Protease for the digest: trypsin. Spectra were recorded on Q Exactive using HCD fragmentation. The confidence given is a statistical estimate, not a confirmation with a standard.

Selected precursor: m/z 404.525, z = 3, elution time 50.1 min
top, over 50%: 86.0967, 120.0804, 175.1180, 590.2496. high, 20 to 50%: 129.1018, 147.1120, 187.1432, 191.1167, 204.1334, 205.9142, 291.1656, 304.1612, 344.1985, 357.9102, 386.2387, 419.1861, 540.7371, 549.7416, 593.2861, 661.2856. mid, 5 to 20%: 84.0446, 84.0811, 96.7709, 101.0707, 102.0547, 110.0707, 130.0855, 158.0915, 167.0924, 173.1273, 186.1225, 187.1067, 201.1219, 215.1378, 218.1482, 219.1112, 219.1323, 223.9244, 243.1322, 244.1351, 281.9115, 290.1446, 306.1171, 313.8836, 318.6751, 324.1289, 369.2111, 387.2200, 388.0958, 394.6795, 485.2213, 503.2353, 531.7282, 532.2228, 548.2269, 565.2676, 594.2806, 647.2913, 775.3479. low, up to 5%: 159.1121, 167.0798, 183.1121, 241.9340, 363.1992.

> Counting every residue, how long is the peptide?
Number of residues: 9.

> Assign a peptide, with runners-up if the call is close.
IEH[Carbamidomethyl]QVEEDR
P(correct): 0.90
Also possible: none close

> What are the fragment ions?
{"imm L/I": 86.0967, "y1": 175.1180, "y8-H2O 2+": 540.7371, "y8 2+": 549.7416, "y3": 419.1861, "y7 2+": 485.2213, "y2": 290.1446, "y4": 548.2269, "b3 2+": 219.1112, "a2": 215.1378, "imm E-H2O": 84.0446, "imm Q": 101.0707, "imm E": 102.0547, "b4": 565.2676, "y1-NH3": 158.0915, "y5": 647.2913, "y6": 775.3479, "b2": 243.1322, "imm H": 110.0707}

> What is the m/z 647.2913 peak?
The peak at m/z 647.2913 belongs to y5, i.e. the last 5 residues (VEEDR), charge 1+.

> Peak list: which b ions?
b2, b3 and b4.